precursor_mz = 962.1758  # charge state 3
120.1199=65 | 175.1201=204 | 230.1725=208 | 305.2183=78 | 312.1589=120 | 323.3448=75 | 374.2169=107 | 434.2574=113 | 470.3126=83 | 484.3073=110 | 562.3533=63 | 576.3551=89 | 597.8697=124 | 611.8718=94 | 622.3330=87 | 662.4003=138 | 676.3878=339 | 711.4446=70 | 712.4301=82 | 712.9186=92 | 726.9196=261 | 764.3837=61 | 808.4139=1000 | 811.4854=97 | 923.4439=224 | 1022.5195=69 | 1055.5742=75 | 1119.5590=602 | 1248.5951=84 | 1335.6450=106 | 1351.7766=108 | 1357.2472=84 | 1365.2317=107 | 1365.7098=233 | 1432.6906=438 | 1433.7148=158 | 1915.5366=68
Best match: (+304.21)-EK(+304.21)TPSAETPSEPVDWTFAQR
Certainty: 0.99
Modified residues: a TMTpro tag on the N-terminus and a TMTpro tag on K2
Chemical formula: C116[13C]14H200N28[15N]4O41
Error: +5.4 ppm
Matched intensity: 69%
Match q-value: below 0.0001
Protein's organism: Mus musculus
Residues whose order the peaks leave open: K2-T3, P4-S5, T16-F17, A18-Q19
Peaks accounted for:
- y1, 175.1201
- y3, 374.2169
- y5, 622.3330
- y6, 808.4139
- y7, 923.4439
- y8, 1022.5195
- y9, 1119.5590
- y10, 1248.5951
- y11, 1335.6450
- y12, 1432.6906
- b1, 434.2574
- b3(2+), 484.3073
- b5(2+), 576.3551
- b6(2+), 611.8718
- b7, 1351.7766
- b7(2+), 676.3878
- b8(2+), 726.9196
- internal-PVD, 312.1589
- whole tag, 305.2183

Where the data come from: Species: Mus musculus. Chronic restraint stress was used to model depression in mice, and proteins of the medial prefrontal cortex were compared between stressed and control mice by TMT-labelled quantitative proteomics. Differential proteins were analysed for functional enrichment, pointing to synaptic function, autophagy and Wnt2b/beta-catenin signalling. Recorded for this sample: material: medial prefrontal cortex. The digesting enzyme was trypsin. Spectra from Orbitrap Fusion Lumos.